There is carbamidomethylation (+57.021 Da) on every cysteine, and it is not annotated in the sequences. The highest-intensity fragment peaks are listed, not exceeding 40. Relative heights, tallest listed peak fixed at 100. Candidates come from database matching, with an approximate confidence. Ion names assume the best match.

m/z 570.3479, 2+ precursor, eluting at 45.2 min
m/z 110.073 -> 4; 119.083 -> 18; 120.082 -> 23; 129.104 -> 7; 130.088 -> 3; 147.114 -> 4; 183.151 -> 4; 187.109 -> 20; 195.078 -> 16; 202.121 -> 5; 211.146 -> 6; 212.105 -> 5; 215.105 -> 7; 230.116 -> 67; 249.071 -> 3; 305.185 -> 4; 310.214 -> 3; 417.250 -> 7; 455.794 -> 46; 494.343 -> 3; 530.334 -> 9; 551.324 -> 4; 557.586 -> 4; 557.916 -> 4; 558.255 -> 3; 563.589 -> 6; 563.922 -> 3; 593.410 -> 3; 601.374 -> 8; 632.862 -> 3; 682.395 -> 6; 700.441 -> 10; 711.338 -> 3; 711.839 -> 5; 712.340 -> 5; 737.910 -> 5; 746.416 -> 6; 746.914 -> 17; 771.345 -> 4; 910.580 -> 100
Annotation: 147.114 = y1, 417.250 = y4, 530.334 = y5, 601.374 = y6, 700.441 = y7, 910.580 = y9, 455.794 = y9^2, 230.116 = b2, 129.104 = y1-H2O, 130.088 = y1-NH3, 212.105 = b2-H2O, 202.121 = a2, 183.151 = PL-CO internal, 211.146 = PL internal, 310.214 = PLV internal, 593.410 = PLVALV internal
Best hit: TQPLVALVGNK
Conf.: almost certain, 99%
Modified residues: none; Formula: C51H90N14O15; Calculated mass: 1138.6710 Da; Precursor mass error: +9.0 ppm; Backbone bonds with an ion: 6 of 10; Protein's organism: Homo sapiens; Observed mass: 1138.681 Da

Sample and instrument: Sample: Homo sapiens. Fragmentation method: HCD.